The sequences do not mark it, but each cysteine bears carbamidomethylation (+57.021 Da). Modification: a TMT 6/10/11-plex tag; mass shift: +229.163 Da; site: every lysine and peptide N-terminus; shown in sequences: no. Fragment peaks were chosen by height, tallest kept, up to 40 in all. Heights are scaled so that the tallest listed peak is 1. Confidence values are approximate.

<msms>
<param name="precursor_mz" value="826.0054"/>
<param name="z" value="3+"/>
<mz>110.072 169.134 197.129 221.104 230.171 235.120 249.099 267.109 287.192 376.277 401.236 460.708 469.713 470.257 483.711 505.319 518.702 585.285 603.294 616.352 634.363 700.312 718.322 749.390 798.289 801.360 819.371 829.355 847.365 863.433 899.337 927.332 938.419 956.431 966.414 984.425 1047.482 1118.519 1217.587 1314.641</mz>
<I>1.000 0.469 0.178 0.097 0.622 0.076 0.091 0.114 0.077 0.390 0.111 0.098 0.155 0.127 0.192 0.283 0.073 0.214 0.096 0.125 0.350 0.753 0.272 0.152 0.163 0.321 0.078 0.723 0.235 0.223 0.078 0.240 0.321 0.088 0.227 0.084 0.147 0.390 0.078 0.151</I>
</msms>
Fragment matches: {"376.277": "y1", "505.319": "y2", "634.363": "y3", "749.390": "y4", "863.433": "y5", "287.192": "b1", "401.236": "b2", "798.289": "b5", "927.332": "b6", "616.352": "y3-H2O", "1047.482": "y7-H3PO4", "1118.519": "y8-H3PO4", "1217.587": "y9-H3PO4", "1314.641": "y10-H3PO4", "470.257": "b3-H3PO4", "585.285": "b4-H3PO4", "700.312": "b5-H3PO4", "829.355": "b6-H3PO4", "966.414": "b7-H3PO4", "483.711": "b7-H3PO4(2+)", "899.337": "a6", "169.134": "internal-PV-CO", "197.129": "internal-PV", "235.120": "internal-HP", "249.099": "internal-EH-H2O", "267.109": "internal-EH", "110.072": "imm H", "230.171": "intact tag"}
Peptide candidates: {"GNS(+79.97)DDEHPVAS(+79.97)DNDEEK": 0.99}
Formula: C88[13C]8H150N24[15N]2O46P2
Error: +2.5 ppm
Intensity explained: 80%
Protein match: RNA polymerase-associated protein LEO1 (Leo1, Q5XJE5)
Species: Mus musculus
Order taken from the database: S3-D5, H7-D12

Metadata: The analysed material came from Mus musculus. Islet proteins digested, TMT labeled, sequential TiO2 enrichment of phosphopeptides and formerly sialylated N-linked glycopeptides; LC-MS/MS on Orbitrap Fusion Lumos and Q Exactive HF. Sample details: strain: C57BL/6J; material: pancreatic islets.